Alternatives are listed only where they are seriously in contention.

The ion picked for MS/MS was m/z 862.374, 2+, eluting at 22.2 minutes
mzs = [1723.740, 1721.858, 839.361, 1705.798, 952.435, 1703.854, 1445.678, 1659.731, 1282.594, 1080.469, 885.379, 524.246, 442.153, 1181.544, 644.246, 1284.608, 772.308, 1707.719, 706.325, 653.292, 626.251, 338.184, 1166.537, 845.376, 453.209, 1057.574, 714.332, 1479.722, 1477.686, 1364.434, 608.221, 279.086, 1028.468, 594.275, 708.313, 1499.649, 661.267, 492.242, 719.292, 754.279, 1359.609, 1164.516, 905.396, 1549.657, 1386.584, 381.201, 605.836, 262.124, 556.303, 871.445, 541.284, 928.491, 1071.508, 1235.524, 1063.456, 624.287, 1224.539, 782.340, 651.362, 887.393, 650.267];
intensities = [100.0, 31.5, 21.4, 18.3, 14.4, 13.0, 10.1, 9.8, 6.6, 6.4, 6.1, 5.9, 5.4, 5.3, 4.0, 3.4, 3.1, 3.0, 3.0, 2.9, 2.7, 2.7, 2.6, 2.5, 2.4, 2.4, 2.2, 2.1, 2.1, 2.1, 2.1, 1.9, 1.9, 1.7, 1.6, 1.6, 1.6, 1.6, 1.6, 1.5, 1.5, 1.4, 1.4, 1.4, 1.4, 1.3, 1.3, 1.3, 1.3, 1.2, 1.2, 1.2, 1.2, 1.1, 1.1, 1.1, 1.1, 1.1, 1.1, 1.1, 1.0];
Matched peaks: 279.09 (b2), 338.18 (y2), 442.15 (b3), 453.21 (y3), 524.25 (y4), 644.25 (b5), 653.29 (y5), 714.33 (y12-H2O²⁺), 754.28 (b6-H2O), 772.31 (b6), 782.34 (y6), 839.36 (y7), 885.38 (b7), 952.44 (y8), 1063.46 (y9-NH3), 1164.52 (y10-NH3), 1181.54 (y10), 1282.59 (y11), 1386.58 (b12), 1445.68 (y12), 1549.66 (b13), 1723.74 (p)
Peptide call: M(ox)MYTTQLGEEADYR (prob. 0.50) or MM(ox)YTTQLGEEADYR (prob. 0.45)
Observed mass: 1722.733 Da

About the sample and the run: Organism: Phytophthora nicotianae. Flagella and cell bodies separated, membrane proteins enriched (Mem-PER kit), SDS-PAGE gel bands trypsin-digested, C18 desalted; nanoElute C18 Aurora column, timsTOF Pro, positive DDA-PASEF, PEAKS label-free quantification. Conditions of this sample: material: zoospore flagella membrane fraction; time: zoospore stage; medium: V8 liquid medium, then 2% water agar for 7 days, zoospores released in water; extract: membrane-enriched (Mem-PER), SDS-PAGE gel band in-gel tryptic digest. Digested with trypsin. Mass spectrometer: timsTOF Pro.